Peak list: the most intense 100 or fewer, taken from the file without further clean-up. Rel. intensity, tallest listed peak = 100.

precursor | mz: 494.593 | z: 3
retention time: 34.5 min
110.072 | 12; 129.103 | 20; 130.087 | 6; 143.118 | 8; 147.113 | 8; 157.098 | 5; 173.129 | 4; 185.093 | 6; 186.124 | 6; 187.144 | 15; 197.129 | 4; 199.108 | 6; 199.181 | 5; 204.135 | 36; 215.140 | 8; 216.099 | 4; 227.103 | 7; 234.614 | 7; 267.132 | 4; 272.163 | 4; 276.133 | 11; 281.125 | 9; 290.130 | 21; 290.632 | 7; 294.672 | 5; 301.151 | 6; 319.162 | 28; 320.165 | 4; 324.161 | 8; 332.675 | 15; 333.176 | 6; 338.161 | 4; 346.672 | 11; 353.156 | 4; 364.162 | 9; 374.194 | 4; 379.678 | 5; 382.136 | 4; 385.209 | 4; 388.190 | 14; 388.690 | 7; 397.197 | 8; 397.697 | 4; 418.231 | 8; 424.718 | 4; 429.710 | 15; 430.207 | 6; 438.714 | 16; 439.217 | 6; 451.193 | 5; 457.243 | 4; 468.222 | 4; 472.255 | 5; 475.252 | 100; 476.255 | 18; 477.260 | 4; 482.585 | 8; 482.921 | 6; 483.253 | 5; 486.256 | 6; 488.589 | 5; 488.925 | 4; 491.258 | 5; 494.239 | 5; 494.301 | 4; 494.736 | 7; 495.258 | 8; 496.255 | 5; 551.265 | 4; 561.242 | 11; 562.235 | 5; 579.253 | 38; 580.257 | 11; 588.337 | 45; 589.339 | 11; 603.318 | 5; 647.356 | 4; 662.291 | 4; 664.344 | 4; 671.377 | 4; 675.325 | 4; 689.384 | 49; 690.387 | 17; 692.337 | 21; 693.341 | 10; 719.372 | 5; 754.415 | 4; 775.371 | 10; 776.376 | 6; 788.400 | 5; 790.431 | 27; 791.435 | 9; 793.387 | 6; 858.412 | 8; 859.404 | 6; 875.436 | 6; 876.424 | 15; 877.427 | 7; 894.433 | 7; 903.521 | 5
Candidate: PEHSQLTTLGVDGK - 0.99
PTMs: none
Calculated monoisotopic mass: 1480.7522 Da
Intensity explained: 76%
Backbone bonds with an ion: 12 of 13
Protein match: Apolipoprotein M (APOM, O95445)
Position in protein: 24-37
Taxon: Homo sapiens
Residues whose order the peaks leave open: P1-E2
What each peak is: 110.072 imm(H), 129.103 y1-H2O, 130.087 y1-NH3, 147.113 y1, 157.098 int. GV, 186.124 y2-H2O, 187.144 int. LT-CO, 197.129 int. LT-H2O, 199.108 a2, 204.135 y2, 215.140 int. LT, 216.099 int. SQ, 227.103 b2, 272.163 int. TLG, 281.125 b5-H2O^2+, 290.130 b5^2+, 290.632 b5^2+ M+1, 294.672 y6^2+, 301.151 y3-H2O, 319.162 y3, 320.165 y3 M+1, 338.161 b6-NH3^2+, 346.672 b6^2+, 353.156 int. HSQ, 364.162 b3, 385.209 int. LGVD, 388.190 b7-H2O^2+, 388.690 b7-H2O^2+ M+1, 397.197 b7^2+, 397.697 b7^2+ M+1, 418.231 y4, 438.714 b8-H2O^2+, 439.217 b8-H2O^2+ M+1, 451.193 b4, 457.243 y5-H2O, 475.252 y5, 476.255 y5 M+1, 477.260 y5 M+2, 488.589 prec-H2O^3+, 488.925 prec-H2O^3+ M+1, 561.242 b5-H2O, 579.253 b5, 580.257 b5 M+1, 588.337 y6, 589.339 y6 M+1, 664.344 a6, 671.377 y7-H2O, 689.384 y7, 690.387 y7 M+1, 692.337 b6, 693.341 b6 M+1, 775.371 b7-H2O, 776.376 b7-H2O M+1, 790.431 y8, 791.435 y8 M+1, 793.387 b7, 876.424 b8-H2O, 877.427 b8-H2O M+1, 894.433 b8, 903.521 y9

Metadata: The biological material was derived from Homo sapiens. How were the ions fragmented? By HCD.